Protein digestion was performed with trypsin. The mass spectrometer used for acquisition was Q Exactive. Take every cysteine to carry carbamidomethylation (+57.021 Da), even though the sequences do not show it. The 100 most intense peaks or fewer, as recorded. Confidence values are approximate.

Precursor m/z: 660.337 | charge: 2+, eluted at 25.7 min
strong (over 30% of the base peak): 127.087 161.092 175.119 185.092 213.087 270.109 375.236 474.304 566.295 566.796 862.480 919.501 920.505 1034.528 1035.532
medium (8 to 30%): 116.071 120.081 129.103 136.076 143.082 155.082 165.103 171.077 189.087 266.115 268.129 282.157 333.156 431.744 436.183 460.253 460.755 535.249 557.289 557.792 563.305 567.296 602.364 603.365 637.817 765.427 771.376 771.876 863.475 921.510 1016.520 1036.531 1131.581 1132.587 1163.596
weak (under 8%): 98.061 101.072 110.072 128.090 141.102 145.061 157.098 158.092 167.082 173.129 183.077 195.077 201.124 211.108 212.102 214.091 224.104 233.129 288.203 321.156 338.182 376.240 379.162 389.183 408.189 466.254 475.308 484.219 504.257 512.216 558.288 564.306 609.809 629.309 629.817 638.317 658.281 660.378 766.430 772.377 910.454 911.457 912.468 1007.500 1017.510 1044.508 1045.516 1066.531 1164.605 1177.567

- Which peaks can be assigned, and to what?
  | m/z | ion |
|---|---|
| 175.119 | y1 |
| 288.203 | y2 |
| 375.236 | y3 |
| 474.304 | y4 |
| 602.364 | y5 |
| 765.427 | y6 |
| 862.480 | y7 |
| 431.744 | y7 2+ |
| 919.501 | y8 |
| 460.253 | y8 2+ |
| 1034.528 | y9 |
| 1131.581 | y10 |
| 566.295 | y10 2+ |
| 609.809 | y11 2+ |
| 189.087 | b2 |
| 158.092 | y1-NH3 |
| 1016.520 | y9-H2O |
| 1017.510 | y9-NH3 |
| 557.289 | y10-H2O 2+ |
| 171.077 | b2-H2O |
| 268.129 | b3-H2O |
| 161.092 | a2 |
| 127.087 | GP-CO internal |
| 155.082 | GP internal |
| 157.098 | SP-CO internal |
| 167.082 | SP-H2O internal |
| 173.129 | SL-CO internal |
| 185.092 | SP internal |
| 201.124 | SL internal |
| 213.087 | PD internal |
| 270.109 | PDG internal |
| 389.183 | PYQ internal |
| 658.281 | PDGPYQ internal |
| 101.072 | imm Q |
| 136.076 | imm Y |
| 128.090 | GP-CO internal isotope |
| 214.091 | PD internal isotope |
| 376.240 | y3 isotope |
| 460.755 | y8 2+ isotope |
| 475.308 | y4 isotope |
| 557.792 | y10-H2O 2+ isotope |
| 566.796 | y10 2+ isotope |
| 567.296 | y10 2+ 2nd isotope |
| 603.365 | y5 isotope |
| 766.430 | y6 isotope |
| 920.505 | y8 isotope |
| 921.510 | y8 2nd isotope |
| 1035.532 | y9 isotope |
| 1036.531 | y9 2nd isotope |
| 1132.587 | y10 isotope |

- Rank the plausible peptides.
  TSPDGPYQVSLR (very strong, 99%)

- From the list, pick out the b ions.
  b2.

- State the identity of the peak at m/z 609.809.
  It is y11 2+ at m/z 609.809: the last 11 residues (SPDGPYQVSLR), charge 2+.

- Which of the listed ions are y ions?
  y1, y2, y3, y4, y5, y6, y7, y8, y9, y10 and y11.